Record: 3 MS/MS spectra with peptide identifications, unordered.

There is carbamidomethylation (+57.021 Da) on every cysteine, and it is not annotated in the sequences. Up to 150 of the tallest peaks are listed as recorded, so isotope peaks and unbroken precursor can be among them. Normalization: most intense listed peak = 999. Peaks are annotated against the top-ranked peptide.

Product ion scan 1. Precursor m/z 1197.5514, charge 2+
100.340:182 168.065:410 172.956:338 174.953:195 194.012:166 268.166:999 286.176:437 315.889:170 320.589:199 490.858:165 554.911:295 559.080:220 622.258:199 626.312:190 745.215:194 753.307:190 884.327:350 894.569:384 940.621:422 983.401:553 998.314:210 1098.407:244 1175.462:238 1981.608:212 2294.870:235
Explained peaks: 622.26: y(5); 884.33: y(7) +MM; 983.40: y(8) +V; 1098.41: y(9) +D; 286.18: b(3) +ITA; 268.17: b(3)-H2O
Rank 1: ITALNDDINQVVDVMMDNMDK (highly likely, 90%)
Modified residues: none
Calculated monoisotopic mass: 2393.0913 Da
Explained intensity: 38%
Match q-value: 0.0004

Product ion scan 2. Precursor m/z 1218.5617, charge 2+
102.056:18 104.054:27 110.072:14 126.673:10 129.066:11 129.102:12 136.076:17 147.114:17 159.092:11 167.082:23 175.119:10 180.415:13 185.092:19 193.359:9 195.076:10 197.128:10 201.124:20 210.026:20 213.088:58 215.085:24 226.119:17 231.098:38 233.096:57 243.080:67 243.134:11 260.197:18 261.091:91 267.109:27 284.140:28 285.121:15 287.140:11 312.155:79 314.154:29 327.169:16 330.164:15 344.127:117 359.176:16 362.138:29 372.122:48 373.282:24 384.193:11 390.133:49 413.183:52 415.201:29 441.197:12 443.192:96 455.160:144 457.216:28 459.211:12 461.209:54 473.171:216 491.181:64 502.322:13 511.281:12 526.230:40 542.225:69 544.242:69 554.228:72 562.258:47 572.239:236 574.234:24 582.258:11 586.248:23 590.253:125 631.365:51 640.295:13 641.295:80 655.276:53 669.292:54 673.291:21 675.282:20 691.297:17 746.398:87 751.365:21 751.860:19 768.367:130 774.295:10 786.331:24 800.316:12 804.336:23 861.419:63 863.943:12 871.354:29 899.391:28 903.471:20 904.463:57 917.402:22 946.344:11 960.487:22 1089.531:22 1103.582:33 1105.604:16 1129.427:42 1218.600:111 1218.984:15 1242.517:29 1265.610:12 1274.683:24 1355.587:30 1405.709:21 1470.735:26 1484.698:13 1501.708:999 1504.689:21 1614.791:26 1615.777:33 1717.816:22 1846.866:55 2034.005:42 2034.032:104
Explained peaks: 147.11: y(1) +K; 260.20: y(2) +L; 373.28: y(3) +L; 502.32: y(4) +E; 631.37: y(5) +E; 746.40: y(6) +D; 861.42: y(7) +D; 960.49: y(8) +V; 1089.53: y(9) +E; 1501.71: y(12) +PWE; 751.37: y(12) 2+; 1614.79: y(13) +L; 1846.87: y(15) +MT; 261.09: b(2) +EM; 390.13: b(3) +E; 491.18: b(4) +T; 590.25: b(5) +V; 129.10: y(1)-H2O; 1484.70: y(12)-NH3; 243.08: b(2)-H2O; 372.12: b(3)-H2O; 473.17: b(4)-H2O; 572.24: b(5)-H2O; 804.34: b(7)-H2O; 917.40: b(8)-H2O; 102.06: a(1); 233.10: a(2); 362.14: a(3); 562.26: a(5); 201.12: internal TV; 213.09: internal ET-H2O; 231.10: internal ET; 243.13: internal EL; 284.14: internal PW; 312.16: internal ETV-H2O; 330.16: internal ETV; 413.18: internal PWE; 461.21: internal METV; 542.23: internal PWEE; 544.24: internal WEEV; 641.30: internal PWEEV; 104.05: immonium M; 159.09: immonium W; 751.86: y(12) 2+ isotope
Rank 1: EMETVMTLPWEEVDDEELLK (almost certain, 98%)
Modified residues: none
Calculated monoisotopic mass: 2435.1124 Da
Explained intensity: 61%
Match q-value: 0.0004

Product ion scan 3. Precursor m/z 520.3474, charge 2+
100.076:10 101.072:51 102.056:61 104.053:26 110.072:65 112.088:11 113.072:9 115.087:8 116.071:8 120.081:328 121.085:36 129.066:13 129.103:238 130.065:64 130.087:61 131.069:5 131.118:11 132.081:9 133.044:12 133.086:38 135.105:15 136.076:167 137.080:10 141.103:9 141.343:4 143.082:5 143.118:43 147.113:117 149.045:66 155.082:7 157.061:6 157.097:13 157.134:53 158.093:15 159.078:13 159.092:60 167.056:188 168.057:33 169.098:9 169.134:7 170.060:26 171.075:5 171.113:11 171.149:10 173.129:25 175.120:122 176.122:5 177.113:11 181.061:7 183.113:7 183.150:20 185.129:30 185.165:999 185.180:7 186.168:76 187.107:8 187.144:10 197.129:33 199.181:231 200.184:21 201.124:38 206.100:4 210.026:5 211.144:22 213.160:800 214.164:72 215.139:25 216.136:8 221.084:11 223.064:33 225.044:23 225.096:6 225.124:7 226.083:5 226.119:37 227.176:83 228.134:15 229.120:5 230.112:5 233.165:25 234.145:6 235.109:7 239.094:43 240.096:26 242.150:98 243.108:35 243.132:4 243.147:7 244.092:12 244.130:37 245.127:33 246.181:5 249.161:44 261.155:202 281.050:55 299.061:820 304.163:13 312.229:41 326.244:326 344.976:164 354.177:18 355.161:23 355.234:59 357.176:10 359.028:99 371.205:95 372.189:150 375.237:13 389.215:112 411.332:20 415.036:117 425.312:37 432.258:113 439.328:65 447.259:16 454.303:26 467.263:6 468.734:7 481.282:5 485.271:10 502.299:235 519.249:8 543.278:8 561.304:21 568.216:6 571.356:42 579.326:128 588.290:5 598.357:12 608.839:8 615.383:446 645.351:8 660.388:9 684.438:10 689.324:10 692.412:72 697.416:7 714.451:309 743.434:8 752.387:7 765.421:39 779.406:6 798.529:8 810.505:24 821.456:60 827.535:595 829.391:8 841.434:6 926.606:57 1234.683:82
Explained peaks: 147.11: y(1) +K; 261.16: y(2) +N; 389.22: y(3) +Q; 502.30: y(4) +L; 615.38: y(5) +L; 714.45: y(6) +V; 827.54: y(7) +L; 926.61: y(8) +V; 213.16: b(2) +IV; 326.24: b(3) +L; 425.31: b(4) +V; 129.10: y(1)-H2O; 130.09: y(1)-NH3; 243.15: y(2)-H2O; 244.13: y(2)-NH3; 371.21: y(3)-H2O; 372.19: y(3)-NH3; 485.27: y(4)-NH3; 598.36: y(5)-NH3; 810.51: y(7)-NH3; 185.17: a(2); 199.18: internal LL-CO; 227.18: internal LL; 242.15: internal LQ; 243.11: internal QN; 312.23: internal VLV; 355.23: internal LLQ; 439.33: internal LVLL; 454.30: internal VLLQ; 101.07: immonium Q; 186.17: a(2) isotope; 200.18: internal LL-CO isotope; 214.16: b(2) isotope
Rank 1: IVLVLLQNK (almost certain, 99%)
Modified residues: none
Calculated monoisotopic mass: 1038.6801 Da
Explained intensity: 57%
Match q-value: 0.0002

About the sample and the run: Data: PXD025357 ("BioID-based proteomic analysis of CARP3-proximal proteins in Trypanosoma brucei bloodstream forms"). Species of origin: Trypanosoma brucei. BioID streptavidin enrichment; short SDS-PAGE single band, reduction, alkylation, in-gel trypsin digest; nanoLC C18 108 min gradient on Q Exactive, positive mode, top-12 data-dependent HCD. Proteolytic enzyme: trypsin. Note that the instrument was Q Exactive. Fragments with a clear isotope pattern were recalculated as singly charged ions.